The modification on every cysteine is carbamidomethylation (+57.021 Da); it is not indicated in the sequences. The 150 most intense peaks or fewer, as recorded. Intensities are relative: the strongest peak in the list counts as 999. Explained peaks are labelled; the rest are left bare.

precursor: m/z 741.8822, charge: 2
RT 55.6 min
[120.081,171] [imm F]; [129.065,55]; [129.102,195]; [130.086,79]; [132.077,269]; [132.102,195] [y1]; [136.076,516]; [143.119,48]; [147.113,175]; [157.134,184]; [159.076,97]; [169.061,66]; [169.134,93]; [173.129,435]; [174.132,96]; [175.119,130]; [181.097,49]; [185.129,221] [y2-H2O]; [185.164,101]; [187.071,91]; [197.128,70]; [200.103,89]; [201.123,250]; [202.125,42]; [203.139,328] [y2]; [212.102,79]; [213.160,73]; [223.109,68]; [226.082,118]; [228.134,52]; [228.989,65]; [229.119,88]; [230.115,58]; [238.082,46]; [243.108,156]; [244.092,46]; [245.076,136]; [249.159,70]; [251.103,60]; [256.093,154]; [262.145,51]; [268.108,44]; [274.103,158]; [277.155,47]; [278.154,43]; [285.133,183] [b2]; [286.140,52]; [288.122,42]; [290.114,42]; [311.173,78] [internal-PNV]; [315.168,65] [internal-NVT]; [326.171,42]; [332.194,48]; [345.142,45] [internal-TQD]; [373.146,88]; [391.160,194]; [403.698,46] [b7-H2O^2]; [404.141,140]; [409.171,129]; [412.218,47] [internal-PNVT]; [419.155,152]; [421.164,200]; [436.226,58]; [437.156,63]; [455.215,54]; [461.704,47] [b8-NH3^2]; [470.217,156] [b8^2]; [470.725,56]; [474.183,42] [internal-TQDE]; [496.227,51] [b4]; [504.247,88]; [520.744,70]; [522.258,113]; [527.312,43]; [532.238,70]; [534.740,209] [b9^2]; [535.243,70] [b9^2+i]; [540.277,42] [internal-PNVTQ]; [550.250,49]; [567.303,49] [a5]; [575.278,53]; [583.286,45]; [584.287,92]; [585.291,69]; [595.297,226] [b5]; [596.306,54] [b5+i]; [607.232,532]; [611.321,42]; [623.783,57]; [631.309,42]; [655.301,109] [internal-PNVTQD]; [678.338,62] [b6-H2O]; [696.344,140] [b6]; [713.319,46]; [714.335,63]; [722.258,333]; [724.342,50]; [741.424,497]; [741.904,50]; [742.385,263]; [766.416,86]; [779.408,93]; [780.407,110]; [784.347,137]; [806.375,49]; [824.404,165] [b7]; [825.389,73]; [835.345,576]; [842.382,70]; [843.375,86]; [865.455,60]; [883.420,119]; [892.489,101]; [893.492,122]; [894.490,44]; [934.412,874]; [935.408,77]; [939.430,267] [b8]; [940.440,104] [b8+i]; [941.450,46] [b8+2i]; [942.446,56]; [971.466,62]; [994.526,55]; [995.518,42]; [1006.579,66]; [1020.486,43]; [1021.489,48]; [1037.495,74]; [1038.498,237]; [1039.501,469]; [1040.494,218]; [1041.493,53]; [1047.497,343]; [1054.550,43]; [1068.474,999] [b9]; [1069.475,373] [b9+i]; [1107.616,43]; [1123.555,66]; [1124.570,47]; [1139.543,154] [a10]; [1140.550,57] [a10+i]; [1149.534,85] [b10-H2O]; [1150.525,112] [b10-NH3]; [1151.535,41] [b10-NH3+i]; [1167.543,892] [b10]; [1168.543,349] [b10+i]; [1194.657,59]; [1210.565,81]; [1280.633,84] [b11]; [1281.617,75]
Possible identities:
- FHPNVTQDEVIAL (0.99)
Modifications: none | Elemental formula: C67H103N17O21 | Monoisotopic mass: 1481.7514 Da | Precursor error: -1.1 ppm | Backbone bonds with an ion: 10 of 12 | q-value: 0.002 | Neutral mass: 1481.750 Da | Order not fixed by the main ion series: F1-H2, P3-N4

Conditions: Sample details: organism: Metallosphaera javensis; material: whole cells; treatment: none (host monoculture). Protease for the digest: trypsin. Instrument: Orbitrap Exploris 480, HCD.